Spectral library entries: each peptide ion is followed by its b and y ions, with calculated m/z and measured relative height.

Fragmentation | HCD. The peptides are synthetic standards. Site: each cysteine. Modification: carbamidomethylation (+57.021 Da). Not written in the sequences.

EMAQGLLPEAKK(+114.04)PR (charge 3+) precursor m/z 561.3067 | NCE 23
261.090 8 b2
332.127 2 b3
357.224 1 y5++
460.186 2 b4
470.272 38 y7++
526.814 32 y8++
583.356 14 y9++
611.867 100 y10++
630.292 1 b6
675.896 24 y11++
711.415 51 y12++
776.935 2 y13++
939.537 9 y7

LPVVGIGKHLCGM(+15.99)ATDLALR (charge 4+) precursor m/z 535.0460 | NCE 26
175.119 11 y1
211.144 19 b2
236.666 5 y4++
288.203 14 y2
294.179 2 y5++
310.213 9 b3
359.240 59 y3
409.281 8 b4
460.249 11 b13+++
466.302 3 b5
472.324 44 y4
483.928 3 b14+++
517.611 11 b15+++
555.953 9 b16+++
587.351 100 y5
609.990 6 y17+++
616.353 3 b12++
643.013 9 y18+++
675.364 39 y19+++
688.399 34 y6
689.870 17 b13++
725.389 23 b14++
759.436 6 y7
775.913 3 b15++
779.895 3 y14++
833.426 41 b16++
864.948 8 y16++
914.482 6 y17++

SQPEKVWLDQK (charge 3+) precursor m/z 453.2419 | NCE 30
147.113 19 y1
216.098 77 b2
275.171 41 y2
390.198 20 y3
458.766 11 y7++
503.282 24 y4
523.287 8 y8++
571.814 100 y9++
689.362 54 y5
788.430 32 y6
916.525 35 y7
1045.568 13 y8

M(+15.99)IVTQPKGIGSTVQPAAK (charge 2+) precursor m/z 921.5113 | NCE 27
261.127 22 b2
360.195 33 b3
386.240 100 y4
589.301 22 b5
741.917 22 y15++
791.452 33 y16++
858.468 22 y9
1028.573 22 y11
1253.721 100 y13
1456.783 44 b14
1482.828 22 y15

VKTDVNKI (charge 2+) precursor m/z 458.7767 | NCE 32
132.102 23 y1
228.171 41 b2
260.197 27 y2
374.240 22 y3
393.229 13 b7++
409.243 31 y7++
444.245 15 b4
473.308 17 y4
543.314 9 b5
588.335 22 y5
657.357 29 b6
689.383 100 y6
817.478 21 y7

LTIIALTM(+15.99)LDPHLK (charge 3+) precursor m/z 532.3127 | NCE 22
147.113 3 y1
215.139 31 b2
247.658 2 y4++
260.197 2 y2
328.223 5 b3
435.231 4 y7++
441.307 3 b4
485.755 9 y8++
494.309 17 y4
512.344 3 b5
542.297 12 y9++
577.816 40 y10++
609.336 5 y5
634.358 56 y11++
690.900 100 y12++
722.420 7 y6
741.423 33 y13++
869.455 4 y7
970.503 7 y8
1083.587 2 y9
1154.624 3 y10

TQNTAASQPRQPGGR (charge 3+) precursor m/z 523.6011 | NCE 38
175.119 5 y1
230.114 24 b2
384.217 8 y7++
386.215 9 y4
445.204 2 b4
448.246 4 y8++
491.762 13 y9++
514.273 3 y5
527.281 32 y10++
562.800 39 y11++
613.323 33 y12++
670.345 100 y13++
734.374 4 y14++
1183.581 2 b11

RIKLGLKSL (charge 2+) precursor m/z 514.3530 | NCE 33
132.102 7 y1
219.134 15 y2
270.192 1 b2
341.242 3 b6++
347.229 10 y3
398.287 5 b3
405.290 100 b7++
448.806 32 b8++
511.371 6 b4
517.334 2 y5
568.393 13 b5
630.419 1 y6
681.477 57 b6
758.513 2 y7
809.572 23 b7

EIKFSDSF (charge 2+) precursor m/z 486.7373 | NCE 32
166.086 100 y1
243.134 2 b2
253.118 24 y2
371.229 1 b3
518.297 3 b4
605.329 3 b5
720.356 3 b6
730.341 18 y6
807.388 3 b7

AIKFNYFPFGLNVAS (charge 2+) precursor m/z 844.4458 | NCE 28
106.050 3 y1
177.087 12 y2
185.128 7 b2
276.155 6 y3
313.223 7 b3
390.198 9 y4
460.292 12 b4
491.263 2 b8++
503.282 4 y5
560.304 3 y6
574.335 15 b5
593.308 14 b10++
649.850 14 b11++
706.872 29 b12++
707.372 18 y7
737.398 40 b6
756.406 57 b13++
791.924 7 b14++
804.425 100 y8
884.466 92 b7
951.493 26 y9
981.519 5 b8
1114.557 10 y10
1128.588 19 b9
1185.609 21 b10
1228.600 12 y11
1298.693 24 b11
1412.736 28 b12
1503.763 3 y13
1511.805 3 b13

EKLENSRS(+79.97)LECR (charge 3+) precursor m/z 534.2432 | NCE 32
175.119 12 y1
258.145 4 b2
335.150 35 y2
371.229 8 b3
450.691 3 y6++
464.192 9 y3
494.208 16 y7++
551.229 30 y8++
577.276 12 y4
615.750 34 y9++
672.292 100 y10++

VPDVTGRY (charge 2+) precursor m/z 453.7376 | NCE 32
182.081 5 y1
197.128 6 b2
312.155 13 b3
395.204 18 y3
404.203 89 y7++
496.251 45 y4
595.320 62 y5
710.347 100 y6
807.400 38 y7

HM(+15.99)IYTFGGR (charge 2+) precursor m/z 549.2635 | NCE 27
175.119 4 y1
232.140 1 y2
285.102 63 b2
289.162 5 y3
398.186 12 b3
436.230 9 y4
480.734 13 y8++
537.278 19 y5
561.249 5 b4
662.297 1 b5
700.341 49 y6
809.365 1 b6
813.425 100 y7
960.461 43 y8

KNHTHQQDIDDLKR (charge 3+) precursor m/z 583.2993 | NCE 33
175.119 67 y1
243.145 19 b2
303.214 10 y2
309.659 14 b5++
373.688 38 b6++
380.222 24 y6++
416.298 52 y3
437.718 24 b7++
495.231 76 b8++
531.325 33 y4
551.773 14 b9++
565.794 10 y9++
609.286 14 b10++
618.311 29 b5
634.323 48 y10++
646.352 100 y5
666.800 29 b11++
684.847 43 y11++
746.369 14 b6
753.376 62 y12++
759.436 57 y6
810.398 90 y13++
874.463 57 y7
1002.521 38 y8
1130.580 19 y9
1267.639 10 y10